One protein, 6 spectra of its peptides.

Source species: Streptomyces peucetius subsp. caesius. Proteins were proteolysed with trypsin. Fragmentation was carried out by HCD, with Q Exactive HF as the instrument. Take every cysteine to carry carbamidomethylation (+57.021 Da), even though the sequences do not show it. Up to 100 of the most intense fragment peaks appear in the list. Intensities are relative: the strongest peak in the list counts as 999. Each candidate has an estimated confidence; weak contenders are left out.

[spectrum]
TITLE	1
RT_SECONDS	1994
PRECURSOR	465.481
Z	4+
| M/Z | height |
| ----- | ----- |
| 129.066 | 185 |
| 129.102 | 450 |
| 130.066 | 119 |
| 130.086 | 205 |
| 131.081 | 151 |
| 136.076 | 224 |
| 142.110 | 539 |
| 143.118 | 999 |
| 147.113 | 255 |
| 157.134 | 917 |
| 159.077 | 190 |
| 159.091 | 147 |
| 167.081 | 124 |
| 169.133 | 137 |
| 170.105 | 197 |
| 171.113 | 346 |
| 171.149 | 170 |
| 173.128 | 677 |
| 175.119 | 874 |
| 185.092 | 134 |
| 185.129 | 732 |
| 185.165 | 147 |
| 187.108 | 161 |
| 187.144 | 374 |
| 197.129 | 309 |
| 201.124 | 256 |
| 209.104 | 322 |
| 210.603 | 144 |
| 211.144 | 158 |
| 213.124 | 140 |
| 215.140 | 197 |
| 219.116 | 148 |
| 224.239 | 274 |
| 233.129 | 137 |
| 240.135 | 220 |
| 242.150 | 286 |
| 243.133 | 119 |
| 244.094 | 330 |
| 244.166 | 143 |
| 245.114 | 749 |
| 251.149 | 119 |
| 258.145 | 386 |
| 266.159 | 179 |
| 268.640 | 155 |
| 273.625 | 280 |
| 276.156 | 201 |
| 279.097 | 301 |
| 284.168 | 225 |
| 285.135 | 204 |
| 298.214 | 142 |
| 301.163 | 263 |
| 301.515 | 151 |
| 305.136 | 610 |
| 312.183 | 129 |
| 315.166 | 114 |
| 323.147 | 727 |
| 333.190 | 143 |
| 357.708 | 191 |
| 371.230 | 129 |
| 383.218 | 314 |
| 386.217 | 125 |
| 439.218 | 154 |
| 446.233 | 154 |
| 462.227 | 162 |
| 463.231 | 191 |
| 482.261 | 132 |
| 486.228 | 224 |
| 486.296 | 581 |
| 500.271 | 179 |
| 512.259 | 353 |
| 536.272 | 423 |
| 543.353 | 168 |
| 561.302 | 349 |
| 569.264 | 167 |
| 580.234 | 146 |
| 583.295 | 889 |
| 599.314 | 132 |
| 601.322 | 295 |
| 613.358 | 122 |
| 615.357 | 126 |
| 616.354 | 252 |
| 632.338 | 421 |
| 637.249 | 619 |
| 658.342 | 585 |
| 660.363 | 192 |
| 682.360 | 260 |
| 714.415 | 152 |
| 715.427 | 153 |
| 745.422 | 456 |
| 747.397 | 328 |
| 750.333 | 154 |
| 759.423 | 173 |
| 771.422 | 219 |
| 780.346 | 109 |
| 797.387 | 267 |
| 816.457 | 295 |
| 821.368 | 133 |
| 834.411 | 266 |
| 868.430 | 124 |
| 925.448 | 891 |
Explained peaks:
mz,ion
175.12,y1
209.10,b2
210.60,b4(2+)
242.15,int GIA
244.09,int GAD
305.14,b3-H2O
312.18,y2
323.15,b3
383.22,y3
463.23,y9(2+)
512.26,y4
580.23,b5
583.30,y5
637.25,b6
682.36,y6
750.33,b7
797.39,y7
821.37,b8
868.43,y8
925.45,y9
Peptide matches:
* HANPCGIAIGADVAEAHR - 0.99
Probably co-isolated: IALAVESAR [z=2] - b2 185.13, b3 298.21, y3 333.19, y5 561.30, y6 632.34, y7 745.42, y8 816.46

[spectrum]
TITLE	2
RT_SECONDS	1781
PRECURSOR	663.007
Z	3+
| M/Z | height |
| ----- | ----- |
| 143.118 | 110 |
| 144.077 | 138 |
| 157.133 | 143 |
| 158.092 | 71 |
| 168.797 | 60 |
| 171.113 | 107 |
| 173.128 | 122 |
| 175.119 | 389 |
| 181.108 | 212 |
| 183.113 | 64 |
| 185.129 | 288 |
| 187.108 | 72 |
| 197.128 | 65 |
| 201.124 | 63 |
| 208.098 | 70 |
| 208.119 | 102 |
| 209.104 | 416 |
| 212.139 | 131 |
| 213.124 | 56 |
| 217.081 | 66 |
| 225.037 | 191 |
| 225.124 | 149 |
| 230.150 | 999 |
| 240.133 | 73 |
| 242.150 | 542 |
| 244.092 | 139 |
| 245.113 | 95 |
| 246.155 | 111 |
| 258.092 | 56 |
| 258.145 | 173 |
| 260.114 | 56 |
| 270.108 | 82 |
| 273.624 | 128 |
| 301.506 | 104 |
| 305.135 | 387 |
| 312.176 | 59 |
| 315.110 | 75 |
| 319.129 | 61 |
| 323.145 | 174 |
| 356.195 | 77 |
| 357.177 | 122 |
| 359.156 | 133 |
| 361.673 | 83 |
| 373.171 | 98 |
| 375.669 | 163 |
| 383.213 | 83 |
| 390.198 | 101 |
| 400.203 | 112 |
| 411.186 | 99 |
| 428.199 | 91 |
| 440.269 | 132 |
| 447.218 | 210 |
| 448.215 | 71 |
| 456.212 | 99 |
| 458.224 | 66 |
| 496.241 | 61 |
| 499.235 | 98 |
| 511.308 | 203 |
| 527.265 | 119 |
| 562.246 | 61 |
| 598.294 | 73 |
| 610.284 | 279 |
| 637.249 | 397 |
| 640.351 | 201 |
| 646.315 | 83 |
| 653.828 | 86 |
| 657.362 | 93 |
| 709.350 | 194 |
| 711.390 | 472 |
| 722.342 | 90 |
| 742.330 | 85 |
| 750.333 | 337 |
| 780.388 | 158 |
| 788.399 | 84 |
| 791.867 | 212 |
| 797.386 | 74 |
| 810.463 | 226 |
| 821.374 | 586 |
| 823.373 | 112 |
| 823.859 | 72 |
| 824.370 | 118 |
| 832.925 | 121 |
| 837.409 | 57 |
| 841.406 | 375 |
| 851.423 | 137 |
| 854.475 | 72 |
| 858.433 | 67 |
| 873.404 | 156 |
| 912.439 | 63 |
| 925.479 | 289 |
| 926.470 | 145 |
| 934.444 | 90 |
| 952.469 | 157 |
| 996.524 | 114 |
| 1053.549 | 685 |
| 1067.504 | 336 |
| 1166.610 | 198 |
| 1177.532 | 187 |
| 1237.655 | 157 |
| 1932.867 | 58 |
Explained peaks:
mz,ion
181.11,a2
209.10,b2
242.15,int GIA
244.09,int GAD
305.14,b3-H2O
315.11,int PCG
319.13,b6(2+)
323.15,b3
356.20,y6(2+)
357.18,int IGAD
375.67,b7(2+)
411.19,b8(2+)
440.27,y3
496.24,b10(2+)
499.24,int PCGIA
511.31,y4
637.25,b6
640.35,y5
711.39,y6
722.34,a7
750.33,b7
810.46,y7
821.37,b8
832.93,y16(2+)
912.44,b18-NH3(2+)
925.48,y8
934.44,b9
996.52,y9
1053.55,y10
1166.61,y11
1177.53,b12
1237.66,y12
Peptide matches:
* HANPCGIAIGADVAEAHRK - 0.99

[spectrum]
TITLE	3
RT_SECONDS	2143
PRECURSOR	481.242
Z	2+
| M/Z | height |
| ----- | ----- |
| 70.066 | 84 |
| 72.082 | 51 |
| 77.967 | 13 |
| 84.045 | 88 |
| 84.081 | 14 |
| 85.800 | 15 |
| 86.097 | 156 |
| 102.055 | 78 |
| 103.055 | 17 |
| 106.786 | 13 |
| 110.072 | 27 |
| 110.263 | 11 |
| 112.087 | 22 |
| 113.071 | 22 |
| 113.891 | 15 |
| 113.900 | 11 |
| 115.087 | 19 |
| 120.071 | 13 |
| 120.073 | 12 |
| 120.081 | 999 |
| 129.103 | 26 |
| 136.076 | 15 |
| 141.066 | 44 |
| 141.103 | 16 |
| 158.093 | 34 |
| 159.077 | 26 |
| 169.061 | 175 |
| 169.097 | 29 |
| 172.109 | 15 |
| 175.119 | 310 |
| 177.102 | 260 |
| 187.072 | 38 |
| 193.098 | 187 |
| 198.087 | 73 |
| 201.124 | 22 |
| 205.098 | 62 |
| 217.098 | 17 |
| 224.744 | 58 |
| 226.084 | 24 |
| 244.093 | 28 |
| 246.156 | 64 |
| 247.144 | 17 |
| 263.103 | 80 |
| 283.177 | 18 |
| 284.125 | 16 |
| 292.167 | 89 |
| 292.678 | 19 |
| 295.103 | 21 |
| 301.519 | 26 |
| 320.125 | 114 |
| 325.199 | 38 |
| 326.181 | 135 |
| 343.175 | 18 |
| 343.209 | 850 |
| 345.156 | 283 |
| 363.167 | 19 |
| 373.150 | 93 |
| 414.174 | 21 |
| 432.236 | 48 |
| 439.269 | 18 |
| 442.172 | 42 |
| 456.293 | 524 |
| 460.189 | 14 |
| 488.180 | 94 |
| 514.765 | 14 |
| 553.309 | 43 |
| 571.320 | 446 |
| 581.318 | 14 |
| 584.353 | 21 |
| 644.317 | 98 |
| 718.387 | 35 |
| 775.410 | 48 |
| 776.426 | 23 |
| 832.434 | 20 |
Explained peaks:
mz,ion
70.07,P immonium
84.05,E-H2O immonium
86.10,L/I immonium
102.06,a1
112.09,R-NH3 immonium
120.08,F immonium
141.10,int PA-CO
158.09,y1-NH3
159.08,a2
169.06,b2-H2O
169.10,int PA
175.12,y1
177.10,int GF-CO
187.07,b2
205.10,int GF
226.08,b3-H2O
244.09,b3
246.16,y2
263.10,int FD
320.13,int GFD
325.20,y3-H2O
326.18,y3-NH3
343.21,y3
373.15,b4-H2O
439.27,y4-NH3
456.29,y4
488.18,b5-H2O
553.31,y5-H2O
571.32,y5
718.39,y6
775.41,y7
832.43,y8
Peptide matches:
* EGGFDLPAR - 0.99

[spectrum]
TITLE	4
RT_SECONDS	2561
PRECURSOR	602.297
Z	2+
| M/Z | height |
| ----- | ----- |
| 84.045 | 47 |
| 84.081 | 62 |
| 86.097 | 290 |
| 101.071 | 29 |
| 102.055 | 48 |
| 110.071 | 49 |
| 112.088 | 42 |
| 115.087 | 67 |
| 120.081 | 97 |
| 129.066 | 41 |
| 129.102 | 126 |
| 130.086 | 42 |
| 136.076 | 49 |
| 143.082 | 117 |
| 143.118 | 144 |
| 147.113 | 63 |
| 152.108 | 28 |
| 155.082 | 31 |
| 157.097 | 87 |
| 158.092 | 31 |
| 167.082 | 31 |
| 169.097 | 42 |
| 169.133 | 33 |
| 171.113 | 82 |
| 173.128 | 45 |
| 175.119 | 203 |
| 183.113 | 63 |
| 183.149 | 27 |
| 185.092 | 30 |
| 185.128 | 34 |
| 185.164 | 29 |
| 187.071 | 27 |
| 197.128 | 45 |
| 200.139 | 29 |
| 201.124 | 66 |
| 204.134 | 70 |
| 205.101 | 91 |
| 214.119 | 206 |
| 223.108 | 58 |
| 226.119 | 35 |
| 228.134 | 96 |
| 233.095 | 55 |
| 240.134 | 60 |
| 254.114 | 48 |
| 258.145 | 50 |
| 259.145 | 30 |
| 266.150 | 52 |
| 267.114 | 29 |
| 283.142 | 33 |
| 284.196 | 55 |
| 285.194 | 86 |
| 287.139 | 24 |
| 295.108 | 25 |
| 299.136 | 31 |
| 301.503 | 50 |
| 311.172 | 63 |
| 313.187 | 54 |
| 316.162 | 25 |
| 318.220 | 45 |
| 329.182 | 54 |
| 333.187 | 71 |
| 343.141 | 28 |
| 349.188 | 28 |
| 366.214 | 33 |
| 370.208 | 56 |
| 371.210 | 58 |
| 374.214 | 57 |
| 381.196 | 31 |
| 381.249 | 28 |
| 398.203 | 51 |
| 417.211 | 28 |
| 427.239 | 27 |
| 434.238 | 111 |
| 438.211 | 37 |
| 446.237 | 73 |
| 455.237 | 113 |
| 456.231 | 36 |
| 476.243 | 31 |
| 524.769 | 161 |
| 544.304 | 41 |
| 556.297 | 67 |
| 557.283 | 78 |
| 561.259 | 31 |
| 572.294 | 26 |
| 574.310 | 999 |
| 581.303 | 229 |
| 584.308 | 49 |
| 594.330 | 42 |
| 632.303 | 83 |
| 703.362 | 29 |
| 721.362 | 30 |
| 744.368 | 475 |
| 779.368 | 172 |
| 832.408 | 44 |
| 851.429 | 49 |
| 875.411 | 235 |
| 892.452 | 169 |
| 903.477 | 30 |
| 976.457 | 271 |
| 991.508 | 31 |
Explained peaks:
mz,ion
101.07,a2
112.09,R-NH3 immonium
120.08,F immonium
129.07,b2
136.08,Y immonium
158.09,y1-NH3
175.12,y1
200.14,a3
228.13,b3
240.13,int GVT-H2O
258.15,int GVT
311.17,b4-H2O
316.16,y3-NH3
329.18,b4
333.19,y3
417.21,y4-NH3
434.24,y4
438.21,y7(2+)
581.30,y5
744.37,y6
875.41,y7
976.46,y8
Peptide matches:
* AGVTMYFTGTR - 0.99
Probably co-isolated: AAAVLFADAAER [z=2] - b2 143.08, b3 214.12, b4 313.19, y4 446.24, y5 561.26, y6 632.30, y7 779.37, y8 892.45

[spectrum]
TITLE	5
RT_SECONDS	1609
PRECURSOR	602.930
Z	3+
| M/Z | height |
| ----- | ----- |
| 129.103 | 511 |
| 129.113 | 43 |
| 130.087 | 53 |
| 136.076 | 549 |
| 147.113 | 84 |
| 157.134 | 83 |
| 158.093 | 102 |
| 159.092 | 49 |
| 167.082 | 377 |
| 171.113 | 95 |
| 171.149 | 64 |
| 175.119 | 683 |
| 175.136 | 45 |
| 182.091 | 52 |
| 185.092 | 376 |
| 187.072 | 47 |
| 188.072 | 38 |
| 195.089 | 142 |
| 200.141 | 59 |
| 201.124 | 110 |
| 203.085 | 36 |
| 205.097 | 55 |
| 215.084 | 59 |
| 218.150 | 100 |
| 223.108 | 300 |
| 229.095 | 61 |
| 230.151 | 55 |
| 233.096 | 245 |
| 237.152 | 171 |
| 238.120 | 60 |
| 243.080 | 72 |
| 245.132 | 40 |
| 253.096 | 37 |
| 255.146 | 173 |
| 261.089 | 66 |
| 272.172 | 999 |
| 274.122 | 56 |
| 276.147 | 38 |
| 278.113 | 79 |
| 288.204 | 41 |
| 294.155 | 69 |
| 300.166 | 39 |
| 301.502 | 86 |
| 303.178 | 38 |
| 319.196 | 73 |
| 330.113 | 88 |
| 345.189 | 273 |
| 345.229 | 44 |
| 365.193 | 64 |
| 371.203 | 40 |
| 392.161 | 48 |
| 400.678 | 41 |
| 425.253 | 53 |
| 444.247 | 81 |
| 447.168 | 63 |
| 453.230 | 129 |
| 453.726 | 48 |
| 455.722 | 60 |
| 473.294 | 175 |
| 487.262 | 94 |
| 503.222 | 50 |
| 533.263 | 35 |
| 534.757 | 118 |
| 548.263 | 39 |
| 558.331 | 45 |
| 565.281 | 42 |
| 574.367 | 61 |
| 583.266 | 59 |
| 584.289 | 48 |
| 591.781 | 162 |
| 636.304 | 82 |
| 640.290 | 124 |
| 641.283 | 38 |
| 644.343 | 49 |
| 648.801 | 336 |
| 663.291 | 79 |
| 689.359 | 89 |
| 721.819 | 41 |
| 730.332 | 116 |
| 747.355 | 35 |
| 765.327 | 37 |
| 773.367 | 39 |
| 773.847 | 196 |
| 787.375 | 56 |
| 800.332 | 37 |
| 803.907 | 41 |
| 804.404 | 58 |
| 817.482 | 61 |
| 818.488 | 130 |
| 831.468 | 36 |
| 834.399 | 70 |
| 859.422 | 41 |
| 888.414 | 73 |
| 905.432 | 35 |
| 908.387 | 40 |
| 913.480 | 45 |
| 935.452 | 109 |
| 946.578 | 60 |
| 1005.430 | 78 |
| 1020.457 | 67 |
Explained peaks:
mz,ion
129.11,R immonium
136.08,Y immonium
158.09,y1-NH3
175.12,y1
233.10,a2
237.15,y4(2+)
243.08,b2-H2O
261.09,b2
330.11,b3-H2O
345.19,y6(2+)
453.23,y8(2+)
473.29,y4
534.76,y9(2+)
583.27,y10-NH3(2+)
591.78,y10(2+)
640.29,y11-NH3(2+)
648.80,y11(2+)
689.36,y6
721.82,y12-NH3(2+)
730.33,y12(2+)
765.33,y13-NH3(2+)
773.85,y13(2+)
787.38,y7-NH3
804.40,y7
888.41,y8-NH3
905.43,y8
Peptide matches:
* EMSYNNYTDTDAARR - 0.99

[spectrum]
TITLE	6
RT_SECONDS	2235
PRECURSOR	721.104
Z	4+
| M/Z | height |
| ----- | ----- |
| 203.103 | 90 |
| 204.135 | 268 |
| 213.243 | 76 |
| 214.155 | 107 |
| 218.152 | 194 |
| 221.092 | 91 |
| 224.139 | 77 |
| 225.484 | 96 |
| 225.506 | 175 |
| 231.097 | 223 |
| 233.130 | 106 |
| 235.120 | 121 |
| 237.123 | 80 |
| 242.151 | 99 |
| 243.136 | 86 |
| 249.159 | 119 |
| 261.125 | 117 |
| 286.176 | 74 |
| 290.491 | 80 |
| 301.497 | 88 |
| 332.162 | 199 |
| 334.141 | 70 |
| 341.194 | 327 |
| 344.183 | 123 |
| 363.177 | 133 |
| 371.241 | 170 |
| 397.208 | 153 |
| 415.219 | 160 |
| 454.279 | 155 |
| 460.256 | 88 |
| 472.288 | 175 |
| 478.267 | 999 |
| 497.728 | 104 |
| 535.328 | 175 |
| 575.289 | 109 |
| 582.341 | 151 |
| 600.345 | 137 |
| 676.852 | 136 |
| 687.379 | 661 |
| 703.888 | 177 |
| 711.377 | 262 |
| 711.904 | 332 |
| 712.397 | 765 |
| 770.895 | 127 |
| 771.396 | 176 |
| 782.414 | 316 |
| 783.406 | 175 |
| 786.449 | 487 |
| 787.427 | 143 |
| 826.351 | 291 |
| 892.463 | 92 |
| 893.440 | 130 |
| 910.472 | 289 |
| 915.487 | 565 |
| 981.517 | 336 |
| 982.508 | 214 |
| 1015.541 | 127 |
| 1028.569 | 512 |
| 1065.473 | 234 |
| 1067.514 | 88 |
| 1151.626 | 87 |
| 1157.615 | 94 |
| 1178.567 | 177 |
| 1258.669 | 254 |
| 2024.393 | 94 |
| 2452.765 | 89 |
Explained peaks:
mz,ion
204.14,y2
221.09,b2
242.15,int GLA
341.19,y3
363.18,int PHQ
454.28,y4
497.73,b9(2+)
582.34,y5
676.85,y14(2+)
711.38,y6
770.90,y16(2+)
771.40,y16(2+) iso1
782.41,y7
826.35,b7
892.46,y8-H2O
893.44,b26(3+)
910.47,y8
981.52,y9
1065.47,b10
1151.63,y11
1178.57,b11
Peptide matches:
* YGENPHQPAALYTSGSGGLAQAEQLHGK - 0.99
Probably co-isolated: IATELEVSQTPVR [z=2] - b3 286.18, y3 371.24, b4 415.22, y4 472.29, y5 600.35, y6 687.38, y7 786.45, y8 915.49, y10 1157.62, y11 1258.67

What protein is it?
Bifunctional purine biosynthesis protein PurH (purH, A0ABY6IB58).

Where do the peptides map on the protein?
EGGFDLPAR (167-175), YGENPHQPAALYTSGSGGLAQAEQLHGK (225-252), EMSYNNYTDTDAARR (253-267), HANPCGIAIGADVAEAHR (282-299), HANPCGIAIGADVAEAHRK (282-300), AGVTMYFTGTR (507-517).

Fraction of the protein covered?
Residue count: 82 covered of 521 total (16%).